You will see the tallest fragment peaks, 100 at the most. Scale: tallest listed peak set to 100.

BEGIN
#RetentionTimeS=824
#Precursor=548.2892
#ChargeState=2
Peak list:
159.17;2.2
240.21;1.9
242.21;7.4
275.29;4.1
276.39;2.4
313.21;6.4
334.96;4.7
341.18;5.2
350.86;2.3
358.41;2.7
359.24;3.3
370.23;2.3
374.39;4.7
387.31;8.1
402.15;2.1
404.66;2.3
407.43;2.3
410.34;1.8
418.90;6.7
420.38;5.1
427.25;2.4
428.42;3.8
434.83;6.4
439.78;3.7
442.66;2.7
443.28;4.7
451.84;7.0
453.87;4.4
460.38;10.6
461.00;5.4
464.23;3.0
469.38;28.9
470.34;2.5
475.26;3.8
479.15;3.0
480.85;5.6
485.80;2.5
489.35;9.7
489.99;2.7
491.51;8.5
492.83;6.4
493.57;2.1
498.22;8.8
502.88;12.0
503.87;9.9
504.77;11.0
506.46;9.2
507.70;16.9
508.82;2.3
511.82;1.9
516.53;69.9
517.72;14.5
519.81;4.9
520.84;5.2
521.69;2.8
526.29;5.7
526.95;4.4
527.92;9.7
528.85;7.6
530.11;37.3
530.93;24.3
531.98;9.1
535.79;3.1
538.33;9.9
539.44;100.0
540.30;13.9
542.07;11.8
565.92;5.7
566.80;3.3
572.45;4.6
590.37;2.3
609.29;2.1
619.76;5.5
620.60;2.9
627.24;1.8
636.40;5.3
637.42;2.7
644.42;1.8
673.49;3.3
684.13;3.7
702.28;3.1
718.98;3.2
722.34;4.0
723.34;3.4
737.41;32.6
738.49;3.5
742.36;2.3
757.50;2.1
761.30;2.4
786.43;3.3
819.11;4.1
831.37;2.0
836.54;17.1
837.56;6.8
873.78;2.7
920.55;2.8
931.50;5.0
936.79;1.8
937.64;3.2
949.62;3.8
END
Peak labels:
275.29: y2
374.39: y3
489.35: y4
636.40: y5
737.41: y6
836.54: y7
937.64: y8
469.38: y8^2
498.22: y9^2
159.17: b2
359.24: b4
460.38: b5
722.34: b7
949.62: b9
920.55: y8-17
242.21: b3-18
341.18: b4-18
931.50: b9-18
539.44: precursor-18^2
637.42: y5+i
738.49: y6+i
837.56: y7+i
Sequence: TGTVTM[Oxidation]DVKK 99%
Modified residues: oxidation on M6 | Calculated mass: 1094.5642 Da | Error: -0.3 ppm | Share of listed intensity explained: 35% | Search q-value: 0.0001 | Protein's organism: Staphylococcus aureus | Residues the ladder does not order: none

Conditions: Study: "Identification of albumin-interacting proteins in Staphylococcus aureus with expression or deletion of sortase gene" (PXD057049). The sample is from Staphylococcus aureus. The sample: genotype: wild type; treatment: albumin bait; extract: albumin pull-down. The digest was prepared with trypsin. MS instrument: LTQ Orbitrap Elite | fragmentation: CID. Expect fragment mass errors of up to 0.5 m/z.